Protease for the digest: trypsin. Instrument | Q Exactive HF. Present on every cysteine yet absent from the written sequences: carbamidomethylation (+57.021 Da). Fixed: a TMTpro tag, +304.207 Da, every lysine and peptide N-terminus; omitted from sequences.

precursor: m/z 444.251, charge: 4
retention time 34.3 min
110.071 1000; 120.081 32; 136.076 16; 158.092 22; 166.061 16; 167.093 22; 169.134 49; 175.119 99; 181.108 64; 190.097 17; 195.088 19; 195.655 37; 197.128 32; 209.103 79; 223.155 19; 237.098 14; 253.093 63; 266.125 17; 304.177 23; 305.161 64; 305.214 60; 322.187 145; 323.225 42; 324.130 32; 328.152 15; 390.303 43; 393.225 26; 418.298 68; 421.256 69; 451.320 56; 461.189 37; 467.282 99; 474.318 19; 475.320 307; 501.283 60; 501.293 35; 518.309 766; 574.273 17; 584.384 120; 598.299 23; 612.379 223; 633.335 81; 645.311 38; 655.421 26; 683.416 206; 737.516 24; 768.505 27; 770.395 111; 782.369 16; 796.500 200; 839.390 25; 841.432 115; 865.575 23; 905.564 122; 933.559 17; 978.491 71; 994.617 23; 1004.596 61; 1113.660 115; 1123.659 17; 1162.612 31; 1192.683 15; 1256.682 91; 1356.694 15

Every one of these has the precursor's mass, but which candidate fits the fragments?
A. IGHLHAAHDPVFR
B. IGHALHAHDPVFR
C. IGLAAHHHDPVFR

B; IGHALHAHDPVFR. The b and y ion matches total 16 for A, 19 for B and 11 for C.

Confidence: very high
Peaks accounted for: 175.12 y1+ | 322.19 y2+ | 421.26 y3+ | 518.31 y4+ | 633.34 y5+ | 770.40 y6+ | 841.43 y7+ | 978.49 y8+ | 1162.61 y10+ | 1356.69 y12+ | 418.30 b1+ | 475.32 b2+ | 612.38 b3+ | 683.42 b4+ | 796.50 b5+ | 933.56 b6+ | 467.28 b6++ | 1004.60 b7+ | 1256.68 b9+ | 158.09 y1-NH3+ | 304.18 y2-H2O+ | 305.16 y2-NH3+ | 501.28 y4-NH3+ | 390.30 a1+ | 584.38 a3+ | 655.42 a4+ | 768.51 a5+ | 905.56 a6+ | 167.09 int GH-CO | 169.13 int PV-CO | 181.11 int HA-CO | 195.09 int GH | 197.13 int PV | 209.10 int HA | 253.09 int HD | 266.13 int GHA | 324.13 int AHD | 393.23 int ALHA | 461.19 int HAHD | 110.07 Imm-H | 120.08 Imm-F | 305.21 whole tag